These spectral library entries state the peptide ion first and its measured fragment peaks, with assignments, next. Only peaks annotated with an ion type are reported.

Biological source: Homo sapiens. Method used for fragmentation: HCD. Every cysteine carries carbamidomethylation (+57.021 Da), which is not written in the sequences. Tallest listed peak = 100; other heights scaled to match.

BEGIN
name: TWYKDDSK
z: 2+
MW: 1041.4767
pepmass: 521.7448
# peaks
129.102, int 26 (y1-H2O)
130.086, int 6 (y1-NH3)
136.075, int 8 (Imm-Y)
147.112, int 13 (y1)
159.091, int 5 (Imm-W)
216.133, int 8 (y2-H2O)
234.144, int 57 (y2)
260.139, int 67 (a2)
288.133, int 45 (b2)
292.164, int 10 (internal YK)
349.171, int 9 (y3)
359.155, int 8 (internal KDD)
464.198, int 17 (y4)
471.221, int 10 (y7²⁺)
512.739, int 5 (p-H2O²⁺)
592.293, int 19 (y5)
694.319, int 5 (b5)
737.344, int 13 (y6-H2O)
755.354, int 100 (y6)
809.343, int 24 (b6)
941.437, int 5 (y7)
END
Probability correct: 0.99